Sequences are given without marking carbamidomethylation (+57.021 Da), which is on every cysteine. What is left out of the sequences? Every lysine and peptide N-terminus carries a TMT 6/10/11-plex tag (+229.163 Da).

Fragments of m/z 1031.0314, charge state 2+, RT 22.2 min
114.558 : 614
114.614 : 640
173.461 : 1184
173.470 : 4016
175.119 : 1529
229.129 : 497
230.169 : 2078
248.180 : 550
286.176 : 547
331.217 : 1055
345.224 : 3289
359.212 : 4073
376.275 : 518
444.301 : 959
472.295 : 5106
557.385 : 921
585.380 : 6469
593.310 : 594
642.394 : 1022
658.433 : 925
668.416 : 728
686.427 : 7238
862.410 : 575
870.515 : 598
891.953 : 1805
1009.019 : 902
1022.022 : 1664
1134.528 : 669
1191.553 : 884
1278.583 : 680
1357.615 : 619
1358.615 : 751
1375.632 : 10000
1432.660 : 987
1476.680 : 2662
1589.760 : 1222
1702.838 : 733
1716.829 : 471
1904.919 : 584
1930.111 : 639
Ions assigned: y1 at 175.119, y3 at 345.224, y14 at 1134.528, y15 at 1191.553, y16 at 1278.583, y17 at 1375.632, y18 at 1476.680, y19 at 1589.760, y20 at 1702.838, b1 at 359.212, b2 at 472.295, b3 at 585.380, b4 at 686.427, b6 at 870.515, b18 at 1716.829, y2-NH3 at 229.129, y17-H2O at 1357.615, y17-NH3 at 1358.615, b4-H2O at 668.416, a1 at 331.217, a2 at 444.301, a3 at 557.385, a4 at 658.433, precursor-H2O 2+ at 1022.022, tag ion at 230.169
Rank 1: ELLTPSGGGGGGGGAGFDVAR
Probability correct: 90%
Modified residues: only the fixed ones
Formula: C85[13C]4H142N25[15N]O30
Explained intensity: 79%
Bond coverage: 9 of 20
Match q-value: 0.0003
Source protein: Putative GTP-binding protein (CTHT_0024120, G0S5A5)
Location: 41-61
Observed mass: 2060.048 Da

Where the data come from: Biological source: Thermochaetoides thermophila. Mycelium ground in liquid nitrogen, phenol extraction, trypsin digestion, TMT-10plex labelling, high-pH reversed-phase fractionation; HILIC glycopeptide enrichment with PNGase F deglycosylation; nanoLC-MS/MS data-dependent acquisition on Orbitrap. Experimental condition: strain: CGMCC 3.17990; material: mycelium; medium: CCM medium; time: 3 days growth; temperature: 30, 50 and 55 °C mixed in one TMT set; fraction: 1. For digestion, trypsin was used. Acquisition: HCD on Q Exactive Plus.